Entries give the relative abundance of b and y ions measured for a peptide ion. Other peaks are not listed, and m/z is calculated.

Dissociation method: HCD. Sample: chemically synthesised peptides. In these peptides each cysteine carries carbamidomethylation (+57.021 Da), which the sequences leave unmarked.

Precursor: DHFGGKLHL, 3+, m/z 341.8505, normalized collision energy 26
132.102	350	y1+
253.093	999	b2+
255.674	20	y4++
269.161	230	y2+
284.184	50	y5++
312.695	120	y6++
378.195	20	b7++
382.245	250	y3+
386.229	270	y7++
400.162	230	b3+
446.725	290	b8++
454.759	80	y8++
457.183	70	b4+
510.340	30	y4+
514.204	130	b5+
567.361	70	y5+
624.383	160	y6+
755.383	10	b7+
771.451	30	y7+

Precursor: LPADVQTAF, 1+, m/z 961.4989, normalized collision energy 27
166.086	80	y1+
211.144	130	b2+
237.123	50	y2+
282.181	100	b3+
338.171	50	y3+
397.208	779	b4+
466.230	260	y4+
496.277	959	b5+
565.298	40	y5+
624.335	999	b6+
725.383	500	b7+
796.420	639	b8+
848.415	290	y8+

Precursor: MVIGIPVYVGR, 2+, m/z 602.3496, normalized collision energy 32
175.119	70	y1+
231.116	210	b2+
232.140	20	y2+
344.200	30	b3+
345.700	90	y6++
401.222	170	b4+
494.272	50	y4+
593.341	30	y5+
690.393	999	y6+
803.477	40	y7+
860.499	330	y8+
973.583	330	y9+
1072.651	30	y10+

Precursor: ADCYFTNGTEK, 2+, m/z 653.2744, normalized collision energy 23
147.113	40	y1+
187.071	100	b2+
276.155	40	y2+
347.102	579	b3+
377.203	30	y3+
434.225	100	y4+
510.165	150	b4+
548.267	180	y5+
560.242	999	y9++
617.756	130	y10++
649.315	549	y6+
657.234	150	b5+
758.281	40	b6+
796.384	979	y7+
872.324	20	b7+
929.346	10	b8+
959.447	609	y8+
1119.478	160	y9+
1234.505	10	y10+